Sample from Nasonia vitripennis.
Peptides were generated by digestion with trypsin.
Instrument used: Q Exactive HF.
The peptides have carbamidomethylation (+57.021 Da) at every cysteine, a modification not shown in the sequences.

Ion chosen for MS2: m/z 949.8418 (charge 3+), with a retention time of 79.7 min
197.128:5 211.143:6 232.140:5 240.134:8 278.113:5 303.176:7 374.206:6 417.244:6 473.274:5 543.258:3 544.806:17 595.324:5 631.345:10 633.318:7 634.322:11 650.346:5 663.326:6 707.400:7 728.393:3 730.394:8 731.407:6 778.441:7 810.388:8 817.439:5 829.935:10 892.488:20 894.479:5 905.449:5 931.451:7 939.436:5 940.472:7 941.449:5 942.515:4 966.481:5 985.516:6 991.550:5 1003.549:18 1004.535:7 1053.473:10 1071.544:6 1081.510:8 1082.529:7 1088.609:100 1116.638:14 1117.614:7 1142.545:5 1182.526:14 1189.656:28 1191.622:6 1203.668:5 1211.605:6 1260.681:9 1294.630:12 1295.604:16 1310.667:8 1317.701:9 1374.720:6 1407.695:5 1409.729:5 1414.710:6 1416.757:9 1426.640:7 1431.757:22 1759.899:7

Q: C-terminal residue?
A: Lysine, written K.

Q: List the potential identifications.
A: KEPLYVSSVISNVGNATPVNAYNAIVK, 0.90

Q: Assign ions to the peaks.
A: 707.400 is y6 | 778.441 is y7 | 892.488 is y8 | 991.550 is y9 | 1088.609 is y10 | 544.806 is y10 2+ | 1189.656 is y11 | 595.324 is y11 2+ | 1260.681 is y12 | 1374.720 is y13 | 1431.757 is y14 | 631.345 is b5 | 817.439 is b7 | 1003.549 is b9 | 1116.638 is b10 | 1203.668 is b11 | 1317.701 is b12 | 1416.757 is b13 | 829.935 is b16 2+ | 1759.899 is b17 | 1414.710 is y14-NH3 | 240.134 is b2-H2O | 985.516 is b9-H2O | 650.346 is b12-H2O 2+ | 728.393 is b14-H2O 2+ | 197.128 is int PV | 211.143 is int PL | 278.113 is int YN | 374.206 is int PLY | 473.274 is int PLYV